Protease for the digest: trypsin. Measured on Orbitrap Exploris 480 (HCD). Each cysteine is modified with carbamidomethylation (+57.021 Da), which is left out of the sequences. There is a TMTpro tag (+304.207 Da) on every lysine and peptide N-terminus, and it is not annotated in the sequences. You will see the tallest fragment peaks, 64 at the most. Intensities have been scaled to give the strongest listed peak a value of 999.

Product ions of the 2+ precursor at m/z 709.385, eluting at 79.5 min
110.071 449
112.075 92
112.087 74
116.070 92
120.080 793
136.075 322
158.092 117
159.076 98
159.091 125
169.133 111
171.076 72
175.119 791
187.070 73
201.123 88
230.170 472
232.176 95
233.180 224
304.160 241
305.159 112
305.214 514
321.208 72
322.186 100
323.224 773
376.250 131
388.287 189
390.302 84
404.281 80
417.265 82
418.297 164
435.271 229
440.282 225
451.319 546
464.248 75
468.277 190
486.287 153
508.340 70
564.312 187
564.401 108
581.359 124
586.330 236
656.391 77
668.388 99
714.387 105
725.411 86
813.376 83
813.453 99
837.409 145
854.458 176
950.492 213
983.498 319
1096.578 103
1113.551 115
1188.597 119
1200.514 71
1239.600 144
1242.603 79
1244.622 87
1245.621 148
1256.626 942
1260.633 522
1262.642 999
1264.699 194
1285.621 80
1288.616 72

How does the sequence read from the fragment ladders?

The precursor sits at m/z 709.385 with charge 2+, so the neutral mass is 1416.755 Da.

Beginning at water plus a proton (19.018), read the y ions from the C-terminus:
y1 175.119: +156.101 = R
y2 322.186: +147.067 = F
y3 435.271: +113.085 = L/I
y4 564.312: +129.041 = E
y 837.409: +273.097 = a mass that would fit C(+57.02) + L/I, or S + W
y 950.492: +113.083 = L/I
What is left from the last y ion to MH+: 467.27 = Y with the terminal +304.21

b-ion ladder, read starting at the N-terminus, from a single proton (1.007):
b1 468.277: +467.270 = Y with the terminal +304.21
b2 581.359: +113.082 = L/I
b3 668.388: +87.029 = S
b4 725.411: +57.023 = G
b5 854.458: +129.047 = E
b6 983.498: +129.040 = E
b7 1096.578: +113.080 = L/I
Delta mass, final b ion to full peptide (MH+ minus water): 303.17 = a mass that would fit F + R

The matched sequence, YLSGEEIFR, has a theoretical mass of 1416.757 Da. The masses do not tell L from I, so that choice is not read from the ladders.

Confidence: 99%
Fragment ions:
y1 +R 175.12
y2 +F 322.19
y3 +I 435.27
y4 +E 564.31
y7 +SGE 837.41
y8 +L 950.49
b1 +Y 468.28
b2 +L 581.36
b3 +S 668.39
b4 +G 725.41
b5 +E 854.46
b6 +E 983.50
b7 +I 1096.58
y1-NH3 158.09
y2-NH3 305.16
a1 440.28
R-NH3 immonium 112.09
F immonium 120.08
Y immonium 136.08
intact tag 305.21